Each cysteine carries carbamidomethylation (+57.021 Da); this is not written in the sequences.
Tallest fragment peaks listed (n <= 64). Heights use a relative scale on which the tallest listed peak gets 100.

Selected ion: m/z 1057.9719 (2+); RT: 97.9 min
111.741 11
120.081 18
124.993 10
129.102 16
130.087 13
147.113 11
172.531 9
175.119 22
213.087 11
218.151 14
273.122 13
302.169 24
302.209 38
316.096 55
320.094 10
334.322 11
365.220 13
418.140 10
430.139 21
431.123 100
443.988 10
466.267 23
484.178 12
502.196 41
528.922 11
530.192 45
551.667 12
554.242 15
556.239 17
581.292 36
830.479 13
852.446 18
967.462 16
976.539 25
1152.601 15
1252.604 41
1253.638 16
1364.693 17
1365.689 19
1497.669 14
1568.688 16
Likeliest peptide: QGM(ox)DVAACDALDSAIDTFAK
P(correct): 0.90
Modifications: oxidation on M3
Precursor error: -0.2 ppm
Cleavages seen: 8 of 19
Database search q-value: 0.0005
Taxon: Phaeodactylum tricornutum
Measured neutral mass: 2113.929 Da
Annotated peaks: 147.113 (y1 +K), 218.151 (y2 +A), 365.220 (y3 +F), 466.267 (y4 +T), 581.292 (y5 +D), 852.446 (y8 +SAI), 967.462 (y9 +D), 1497.669 (y14), 129.102 (y1-18), 130.087 (y1-17), 316.096 (b3-17), 430.139 (b4-18), 431.123 (b4-17), 530.192 (b5-17), 320.094 (internal GM(ox)D), 418.140 (internal AACD), 120.081 (imm. F)

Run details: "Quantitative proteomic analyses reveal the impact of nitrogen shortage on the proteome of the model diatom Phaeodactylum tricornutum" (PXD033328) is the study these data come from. Derived from Phaeodactylum tricornutum. Experimental condition: strain: Pt1 CCMP2561; material: cells; time: 7 days. Protease for the digest: trypsin. The fragmentation method was HCD, and the measurements were made on Q Exactive HF.